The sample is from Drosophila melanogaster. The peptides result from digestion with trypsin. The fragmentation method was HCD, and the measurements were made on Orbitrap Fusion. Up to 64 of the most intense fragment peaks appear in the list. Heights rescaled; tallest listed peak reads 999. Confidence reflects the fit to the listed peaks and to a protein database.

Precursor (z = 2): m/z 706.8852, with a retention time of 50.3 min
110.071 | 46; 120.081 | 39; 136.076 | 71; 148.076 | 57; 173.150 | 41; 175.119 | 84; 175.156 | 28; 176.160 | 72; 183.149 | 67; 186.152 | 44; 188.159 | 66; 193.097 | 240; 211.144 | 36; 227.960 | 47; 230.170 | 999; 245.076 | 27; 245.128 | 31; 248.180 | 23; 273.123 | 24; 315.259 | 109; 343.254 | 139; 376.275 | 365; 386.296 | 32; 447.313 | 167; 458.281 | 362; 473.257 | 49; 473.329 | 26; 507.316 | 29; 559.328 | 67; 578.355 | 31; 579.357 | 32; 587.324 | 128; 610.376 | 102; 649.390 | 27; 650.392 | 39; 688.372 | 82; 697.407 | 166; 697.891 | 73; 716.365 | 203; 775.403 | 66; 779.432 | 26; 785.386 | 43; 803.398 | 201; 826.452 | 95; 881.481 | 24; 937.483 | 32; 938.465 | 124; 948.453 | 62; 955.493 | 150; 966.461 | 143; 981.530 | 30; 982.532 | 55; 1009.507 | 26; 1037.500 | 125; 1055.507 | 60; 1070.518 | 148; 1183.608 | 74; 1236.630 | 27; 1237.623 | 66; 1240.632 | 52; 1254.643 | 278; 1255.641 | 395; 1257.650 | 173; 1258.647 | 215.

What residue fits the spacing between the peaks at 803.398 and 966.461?
Difference 163.063, in line with tyrosine (Y) (residue mass 163.063).

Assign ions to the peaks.
mz,ion
376.275,y1
447.313,y2
610.376,y3
697.407,y4
826.452,y5
955.493,y6
1070.518,y7
343.254,b1
458.281,b2
587.324,b3
716.365,b4
803.398,b5
966.461,b6
1037.500,b7
937.483,y6-H2O
938.465,y6-NH3
785.386,b5-H2O
948.453,b6-H2O
315.259,a1
559.328,a3
688.372,a4
775.403,a5
1009.507,a7
245.076,int(DE)
136.076,immonium Y
230.170,whole tag

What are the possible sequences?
{"(tmt)-LDEESYAK(tmt)": "99%"}

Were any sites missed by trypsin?
It has none.

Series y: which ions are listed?
y1, y2, y3, y4, y5, y6 and y7.

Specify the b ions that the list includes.
b1, b2, b3, b4, b5, b6 and b7.